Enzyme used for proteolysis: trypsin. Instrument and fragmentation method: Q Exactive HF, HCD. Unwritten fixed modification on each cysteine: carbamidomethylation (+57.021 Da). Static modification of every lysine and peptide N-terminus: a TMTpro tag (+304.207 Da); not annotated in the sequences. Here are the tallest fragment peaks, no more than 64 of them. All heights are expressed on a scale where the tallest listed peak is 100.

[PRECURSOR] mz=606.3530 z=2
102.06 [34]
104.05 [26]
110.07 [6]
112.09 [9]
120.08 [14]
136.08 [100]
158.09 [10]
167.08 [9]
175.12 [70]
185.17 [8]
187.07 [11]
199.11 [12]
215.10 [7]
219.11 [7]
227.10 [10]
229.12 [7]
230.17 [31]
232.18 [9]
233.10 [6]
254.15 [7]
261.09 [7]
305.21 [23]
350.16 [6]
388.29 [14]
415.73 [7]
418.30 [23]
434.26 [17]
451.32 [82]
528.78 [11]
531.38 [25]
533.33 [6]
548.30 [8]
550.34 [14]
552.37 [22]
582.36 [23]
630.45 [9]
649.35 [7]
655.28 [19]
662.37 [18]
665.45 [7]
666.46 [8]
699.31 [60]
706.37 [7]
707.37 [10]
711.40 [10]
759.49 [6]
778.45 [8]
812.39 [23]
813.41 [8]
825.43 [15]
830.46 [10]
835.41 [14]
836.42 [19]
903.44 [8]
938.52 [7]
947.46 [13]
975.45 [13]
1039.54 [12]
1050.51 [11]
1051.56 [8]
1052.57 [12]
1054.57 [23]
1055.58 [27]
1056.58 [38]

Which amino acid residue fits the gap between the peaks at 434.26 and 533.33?
The step is 99.07; valine (V) has residue mass 99.07 and matches it.

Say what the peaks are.
175.12 -> y1 +R, 550.34 -> y4 +YLV, 778.45 -> y6 +VE, 434.26 -> b1 +E, 533.33 -> b2 +V, 662.37 -> b3 +E, 825.43 -> b4 +Y, 938.52 -> b5 +L, 158.09 -> y1-NH3, 102.06 -> imm. E, 112.09 -> imm. R-NH3, 136.08 -> imm. Y, 305.21 -> cleaved tag

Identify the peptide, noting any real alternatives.
EVEYLVR [98%]